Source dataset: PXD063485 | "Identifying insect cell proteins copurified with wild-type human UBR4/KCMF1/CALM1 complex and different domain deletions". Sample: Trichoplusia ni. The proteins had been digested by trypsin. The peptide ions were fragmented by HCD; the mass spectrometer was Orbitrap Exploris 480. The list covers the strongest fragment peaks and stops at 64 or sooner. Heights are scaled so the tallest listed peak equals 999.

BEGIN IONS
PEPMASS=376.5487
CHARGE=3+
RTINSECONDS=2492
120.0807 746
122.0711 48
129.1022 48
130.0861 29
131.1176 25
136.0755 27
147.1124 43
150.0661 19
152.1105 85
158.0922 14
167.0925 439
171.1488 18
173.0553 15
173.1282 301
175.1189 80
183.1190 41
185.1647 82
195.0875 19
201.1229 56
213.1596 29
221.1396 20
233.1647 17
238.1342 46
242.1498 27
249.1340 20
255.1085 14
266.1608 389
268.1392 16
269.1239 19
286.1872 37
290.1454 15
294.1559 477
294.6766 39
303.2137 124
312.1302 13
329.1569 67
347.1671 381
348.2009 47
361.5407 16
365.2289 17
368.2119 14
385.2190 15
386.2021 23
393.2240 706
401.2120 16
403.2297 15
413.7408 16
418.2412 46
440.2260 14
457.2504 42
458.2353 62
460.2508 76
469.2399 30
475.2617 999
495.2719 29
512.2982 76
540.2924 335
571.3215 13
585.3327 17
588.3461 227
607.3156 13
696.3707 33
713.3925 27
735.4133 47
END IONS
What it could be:
1. (+57.02)-HVVFIGDRK [0.75]
2. H(+57.02)VVFIGDRK [0.15]
These differ only in where the modification sits.
Protein: 40S ribosomal protein S7 (LOC113494209, A0A7E5VIY2) | Position in protein: 87-95 | Taxon: Trichoplusia ni | Measured neutral mass: 1126.624 Da
Annotation (top candidate): Imm-F at 120.0807, y1-H2O at 129.1022, y1-NH3 at 130.0861, y1 at 147.1124, y2++ at 152.1105, a1 at 167.0925, internal GD at 173.0553, b1 at 195.0875, y4++ at 238.1342, a2 at 266.1608, y2-NH3 at 286.1872, b2 at 294.1559, y5++ at 294.6766, y2 at 303.2137, internal GDR at 329.1569, a3 at 365.2289, y6++ at 368.2119, b3 at 393.2240, y3-NH3 at 401.2120, y3 at 418.2412, y4-H2O at 457.2504, y4-NH3 at 458.2353, y4 at 475.2617, a4 at 512.2982, b4 at 540.2924, y5-NH3 at 571.3215, y5 at 588.3461, y6 at 735.4133